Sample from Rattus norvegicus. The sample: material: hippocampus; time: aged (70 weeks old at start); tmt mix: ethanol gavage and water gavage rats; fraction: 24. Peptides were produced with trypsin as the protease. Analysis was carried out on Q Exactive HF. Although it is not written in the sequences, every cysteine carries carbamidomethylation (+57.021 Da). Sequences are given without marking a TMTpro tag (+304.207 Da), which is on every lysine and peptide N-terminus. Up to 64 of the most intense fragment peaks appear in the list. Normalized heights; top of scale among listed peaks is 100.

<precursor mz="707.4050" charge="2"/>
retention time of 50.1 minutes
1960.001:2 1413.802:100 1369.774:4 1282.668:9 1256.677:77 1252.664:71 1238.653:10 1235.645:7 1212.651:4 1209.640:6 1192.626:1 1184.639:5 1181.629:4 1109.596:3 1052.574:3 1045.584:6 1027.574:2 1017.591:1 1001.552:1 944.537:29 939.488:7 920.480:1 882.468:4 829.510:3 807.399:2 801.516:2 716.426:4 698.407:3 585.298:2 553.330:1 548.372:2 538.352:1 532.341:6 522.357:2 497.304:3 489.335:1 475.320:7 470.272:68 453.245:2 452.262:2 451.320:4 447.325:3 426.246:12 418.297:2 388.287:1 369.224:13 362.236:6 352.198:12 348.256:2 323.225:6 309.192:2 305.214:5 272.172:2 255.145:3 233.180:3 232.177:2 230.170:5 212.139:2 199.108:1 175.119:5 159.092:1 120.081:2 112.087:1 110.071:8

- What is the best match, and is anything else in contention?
  GLGPSIDTPPR
P(correct): 99%

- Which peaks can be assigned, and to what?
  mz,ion
1413.80,p
470.27,y(4)
944.54,b(7)
369.22,y(3)
352.20,y(3)-NH3
475.32,b(2)
939.49,y(9)
532.34,b(3)
362.24,b(1)
1045.58,b(8)
305.21,whole tag
175.12,y(1)
882.47,y(8)
716.43,b(5)
255.15,y(2)-NH3
829.51,b(6)
1052.57,y(10)
447.33,a(2)
272.17,y(2)
452.26,y(4)-H2O
1027.57,b(8)-H2O
801.52,a(6)
585.30,y(5)
453.25,y(4)-NH3
1017.59,a(8)
112.09,immonium R-NH3

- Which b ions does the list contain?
  b1, b2, b3, b5, b6, b7 and b8.

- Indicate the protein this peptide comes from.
  SLIT-ROBO Rho GTPase activating protein 3 (Srgap3, A0A8I6GHT9), residues 883 to 893.

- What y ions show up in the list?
  y1, y2, y3, y4, y5, y8, y9 and y10.

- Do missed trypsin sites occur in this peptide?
  None present.